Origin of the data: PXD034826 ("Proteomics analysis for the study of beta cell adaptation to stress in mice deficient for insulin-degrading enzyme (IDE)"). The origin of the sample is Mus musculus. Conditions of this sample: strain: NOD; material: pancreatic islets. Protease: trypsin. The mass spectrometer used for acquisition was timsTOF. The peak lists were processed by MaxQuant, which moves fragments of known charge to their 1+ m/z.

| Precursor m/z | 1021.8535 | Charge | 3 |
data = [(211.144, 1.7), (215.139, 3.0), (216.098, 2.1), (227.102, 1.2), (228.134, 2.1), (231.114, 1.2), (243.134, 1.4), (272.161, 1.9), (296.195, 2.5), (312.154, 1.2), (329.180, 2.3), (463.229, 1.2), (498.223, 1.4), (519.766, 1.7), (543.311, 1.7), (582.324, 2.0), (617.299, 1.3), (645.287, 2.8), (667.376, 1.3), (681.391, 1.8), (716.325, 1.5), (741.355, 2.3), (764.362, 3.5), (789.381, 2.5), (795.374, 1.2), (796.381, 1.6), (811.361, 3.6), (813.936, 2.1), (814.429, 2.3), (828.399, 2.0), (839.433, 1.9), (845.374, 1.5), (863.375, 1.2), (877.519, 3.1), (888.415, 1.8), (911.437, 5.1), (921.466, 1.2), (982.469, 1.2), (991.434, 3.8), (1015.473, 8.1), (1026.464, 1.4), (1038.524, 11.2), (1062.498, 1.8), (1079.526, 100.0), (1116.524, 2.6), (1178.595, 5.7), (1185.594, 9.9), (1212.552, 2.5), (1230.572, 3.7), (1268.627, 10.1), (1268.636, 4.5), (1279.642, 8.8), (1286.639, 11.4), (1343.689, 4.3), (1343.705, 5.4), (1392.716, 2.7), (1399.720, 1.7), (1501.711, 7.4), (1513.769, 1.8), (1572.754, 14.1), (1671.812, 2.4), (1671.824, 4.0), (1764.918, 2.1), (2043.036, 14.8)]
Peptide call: SLAEDFAEQPIK[+57.0215]DAVITVPAFFNQAER [low, 55%] / SLAEDFAEQPIKD[+57.0215]AVITVPAFFNQAER [very low, 20%]
Localization is not certain.
Fragment assignments, assuming the first: y5 (617.299); y6 (764.362); y7 (911.437); y8 (982.469); y9 (1079.526); y10 (1178.595); y11 (1279.642); y12 (1392.716); y15++ (839.433); b3 (272.161); b8 (863.375); b9 (991.434); b13 (1501.711); b14 (1572.754); b15 (1671.824); y9-NH3 (1062.498); b5-H2O (498.223); b6-H2O (645.287); b7-H2O (716.325); b8-H2O (845.374); int PI (211.144); int IT (215.139); int PIK[+57.0215]DA (582.324); int PIK[+57.0215]DAV (681.391)